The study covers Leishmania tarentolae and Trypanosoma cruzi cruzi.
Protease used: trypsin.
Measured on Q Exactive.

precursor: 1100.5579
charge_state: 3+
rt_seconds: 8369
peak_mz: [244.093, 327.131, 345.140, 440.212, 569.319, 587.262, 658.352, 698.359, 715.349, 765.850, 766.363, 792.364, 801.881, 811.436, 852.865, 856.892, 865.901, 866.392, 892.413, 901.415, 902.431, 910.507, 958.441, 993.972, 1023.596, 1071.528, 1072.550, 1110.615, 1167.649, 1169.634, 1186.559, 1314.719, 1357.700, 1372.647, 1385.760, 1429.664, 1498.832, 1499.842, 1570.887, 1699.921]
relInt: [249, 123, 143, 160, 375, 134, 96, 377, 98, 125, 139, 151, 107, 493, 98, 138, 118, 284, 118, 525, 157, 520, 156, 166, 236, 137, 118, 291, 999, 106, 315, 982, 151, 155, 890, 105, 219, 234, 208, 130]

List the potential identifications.
NETLEKGEGIDWGTAEALAFGSLVLEGTHVR
Conf.: firm

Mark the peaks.
b2 = 244.093, b3-H2O = 327.131, b3 = 345.140, b4-H2O = 440.212, y5 = 569.319, b5 = 587.262, y6 = 698.359, b6 = 715.349, b14++ = 765.850, b15-H2O++ = 792.364, y7 = 811.436, b16-H2O++ = 856.892, b16++ = 865.901, b17-H2O++ = 892.413, b8 = 901.415, y8 = 910.507, b9 = 958.441, y9 = 1023.596, b10 = 1071.528, y10 = 1110.615, y11 = 1167.649, b11 = 1186.559, y12 = 1314.719, b12 = 1372.647, y13 = 1385.760, b13 = 1429.664, y14 = 1498.832, y14 13C = 1499.842

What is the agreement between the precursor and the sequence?
Calculated m/z 1100.5563 implies an error of +1.5 ppm.